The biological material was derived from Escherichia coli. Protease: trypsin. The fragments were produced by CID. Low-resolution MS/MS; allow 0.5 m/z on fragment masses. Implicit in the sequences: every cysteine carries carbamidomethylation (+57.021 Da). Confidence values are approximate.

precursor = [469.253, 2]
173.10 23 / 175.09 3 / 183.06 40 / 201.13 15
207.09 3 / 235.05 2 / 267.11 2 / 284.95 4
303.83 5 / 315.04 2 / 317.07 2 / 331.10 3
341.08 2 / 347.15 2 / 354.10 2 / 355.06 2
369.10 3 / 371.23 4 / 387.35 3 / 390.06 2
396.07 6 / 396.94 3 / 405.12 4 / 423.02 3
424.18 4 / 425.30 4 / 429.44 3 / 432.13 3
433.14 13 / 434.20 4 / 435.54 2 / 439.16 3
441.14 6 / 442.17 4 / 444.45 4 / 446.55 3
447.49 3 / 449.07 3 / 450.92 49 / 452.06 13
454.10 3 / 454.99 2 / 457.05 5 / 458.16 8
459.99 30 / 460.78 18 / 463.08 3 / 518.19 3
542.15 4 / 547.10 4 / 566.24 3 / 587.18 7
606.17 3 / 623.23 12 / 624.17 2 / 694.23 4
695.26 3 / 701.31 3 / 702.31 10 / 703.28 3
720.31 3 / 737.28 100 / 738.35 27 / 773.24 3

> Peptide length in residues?
Residue count: 8.

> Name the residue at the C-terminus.
That is lysine (K).

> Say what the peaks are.
331.10: y3, 623.23: y5, 737.28: y6, 201.13: b2, 315.04: b3, 183.06: b2-H2O, 702.31: b6-H2O, 773.24: b7-H2O, 173.10: a2, 624.17: y5 13C, 738.35: y6 13C

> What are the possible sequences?
SLNYEIAK, almost certain, 99%

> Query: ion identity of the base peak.
The ion observed at m/z 737.28 is y6. It represents the last 6 residues (NYEIAK), charge 1+.

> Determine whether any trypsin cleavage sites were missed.
No site was missed.

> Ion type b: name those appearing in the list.
b2 and b3.